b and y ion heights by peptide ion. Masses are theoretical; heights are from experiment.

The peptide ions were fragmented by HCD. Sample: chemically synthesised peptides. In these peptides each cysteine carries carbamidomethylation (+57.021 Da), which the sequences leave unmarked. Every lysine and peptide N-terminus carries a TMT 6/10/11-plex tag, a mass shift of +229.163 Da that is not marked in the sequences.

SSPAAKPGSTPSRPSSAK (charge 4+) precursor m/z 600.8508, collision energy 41
317.202 Th, 350 (b1)
359.718 Th, 70 (y5(2+))
376.276 Th, 190 (y1)
404.234 Th, 450 (b2)
437.769 Th, 30 (y6(2+))
447.313 Th, 170 (y2)
500.813 Th, 1000 (b6(2+))
529.811 Th, 110 (y8(2+))
534.345 Th, 250 (y3)
561.658 Th, 90 (b13(3+))
572.324 Th, 250 (b4)
577.850 Th, 70 (b8(2+))
580.335 Th, 30 (y9(2+))
586.681 Th, 40 (y13(3+))
610.360 Th, 40 (y14(3+))
621.377 Th, 380 (y4)
623.851 Th, 40 (y10(2+))
634.039 Th, 20 (y15(3+))
643.361 Th, 260 (b5)
652.030 Th, 40 (b16(3+))
652.362 Th, 130 (y11(2+))
666.390 Th, 120 (y16(3+))
671.890 Th, 230 (b10(2+))
695.400 Th, 60 (y17(3+))
700.888 Th, 750 (y12(2+))
718.430 Th, 850 (y5)
763.933 Th, 110 (b12(2+))
879.517 Th, 30 (y13(2+))
915.036 Th, 20 (y14(2+))
1042.597 Th, 80 (y17(2+))
1058.616 Th, 40 (y8)
1400.770 Th, 130 (y12)

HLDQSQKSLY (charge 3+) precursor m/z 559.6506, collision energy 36
182.081 Th, 150 (y1)
184.118 Th, 40 (b1(2+))
240.660 Th, 60 (b2(2+))
295.165 Th, 30 (y2)
298.174 Th, 680 (b3(2+))
362.203 Th, 440 (b4(2+))
367.229 Th, 660 (b1)
405.719 Th, 170 (b5(2+))
469.748 Th, 50 (b6(2+))
480.313 Th, 270 (b2)
595.340 Th, 1000 (b3)
648.377 Th, 230 (b7(2+))
691.893 Th, 180 (b8(2+))
723.399 Th, 230 (b4)
739.455 Th, 290 (y4)
748.435 Th, 20 (b9(2+))
810.431 Th, 130 (b5)
867.514 Th, 140 (y5)
938.489 Th, 40 (b6)
954.546 Th, 130 (y6)

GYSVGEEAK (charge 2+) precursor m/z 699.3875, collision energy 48
287.192 Th, 1000 (b1)
376.276 Th, 510 (y1)
447.313 Th, 460 (y2)
450.255 Th, 740 (b2)
537.287 Th, 980 (b3)
576.355 Th, 160 (y3)
636.355 Th, 200 (b4)
693.377 Th, 230 (b5)
705.398 Th, 50 (y4)
762.419 Th, 210 (y5)
822.419 Th, 270 (b6)
861.488 Th, 50 (y6)
948.520 Th, 40 (y7)
951.462 Th, 140 (b7)
1022.499 Th, 30 (b8)

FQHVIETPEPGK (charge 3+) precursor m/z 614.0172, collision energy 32
265.679 Th, 250 (y3(2+))
321.682 Th, 550 (b3(2+))
371.216 Th, 470 (b4(2+))
376.276 Th, 180 (y1)
377.239 Th, 20 (b1)
378.726 Th, 50 (y5(2+))
427.758 Th, 170 (b5(2+))
429.250 Th, 40 (y6(2+))
433.297 Th, 130 (y2)
492.279 Th, 200 (b6(2+))
505.297 Th, 180 (b2)
530.350 Th, 1000 (y3)
542.803 Th, 90 (b7(2+))
591.329 Th, 30 (b8(2+))
642.356 Th, 460 (b3)
655.851 Th, 20 (b9(2+))
659.393 Th, 80 (y4)
741.424 Th, 220 (b4)
756.445 Th, 480 (y5)
854.509 Th, 90 (b5)
857.493 Th, 70 (y6)
983.551 Th, 110 (b6)
986.536 Th, 70 (y7)
1084.599 Th, 60 (b7)
1310.694 Th, 20 (b9)

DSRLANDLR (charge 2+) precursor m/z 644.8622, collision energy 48
175.119 Th, 800 (y1)
288.203 Th, 1000 (y2)
345.197 Th, 140 (b1)
403.230 Th, 20 (y3)
432.229 Th, 40 (b2)
443.751 Th, 20 (b6(2+))
472.767 Th, 30 (y8(2+))
501.264 Th, 50 (b7(2+))
517.273 Th, 20 (y4)
588.310 Th, 50 (y5)
701.394 Th, 40 (y6)
886.494 Th, 30 (b6)
1001.521 Th, 20 (b7)

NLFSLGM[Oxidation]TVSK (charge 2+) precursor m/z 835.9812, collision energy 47
344.213 Th, 1000 (b1)
376.276 Th, 200 (y1)
457.297 Th, 380 (b2)
463.308 Th, 220 (y2)
562.376 Th, 210 (y3)
604.366 Th, 200 (b3)
663.424 Th, 100 (y4)
691.398 Th, 140 (b4)
804.482 Th, 50 (b5)
861.503 Th, 50 (b6)

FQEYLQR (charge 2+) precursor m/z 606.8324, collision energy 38
175.119 Th, 1000 (y1)
303.178 Th, 100 (y2)
377.239 Th, 310 (b1)
416.262 Th, 70 (y3)
505.297 Th, 290 (b2)
579.325 Th, 370 (y4)
634.340 Th, 1000 (b3)
708.367 Th, 130 (y5)
797.403 Th, 790 (b4)
836.426 Th, 190 (y6)
910.487 Th, 380 (b5)

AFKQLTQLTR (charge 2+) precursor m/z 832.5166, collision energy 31
175.119 Th, 1000 (y1)
276.167 Th, 140 (y2)
301.207 Th, 430 (b1)
389.251 Th, 150 (y3)
448.276 Th, 160 (b2)
517.309 Th, 110 (y4)
523.842 Th, 100 (b5(2+))
574.366 Th, 70 (b6(2+))
608.882 Th, 80 (y8(2+))
618.357 Th, 200 (y5)
638.395 Th, 350 (b7(2+))
682.417 Th, 370 (y9(2+))
694.937 Th, 450 (b8(2+))
731.441 Th, 160 (y6)
745.461 Th, 500 (b9(2+))
805.534 Th, 230 (b3)
859.500 Th, 210 (y7)
933.592 Th, 190 (b4)
1147.724 Th, 110 (b6)
1216.757 Th, 190 (y8)
1275.782 Th, 150 (b7)
1363.826 Th, 260 (y9)
1388.867 Th, 140 (b8)
1489.914 Th, 500 (b9)

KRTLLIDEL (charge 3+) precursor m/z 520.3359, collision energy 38
132.102 Th, 178 (y1)
372.268 Th, 11 (b2(2+))
479.334 Th, 89 (b4(2+))
535.876 Th, 333 (b5(2+))
592.418 Th, 133 (b6(2+))
649.932 Th, 1000 (b7(2+))
714.453 Th, 244 (b8(2+))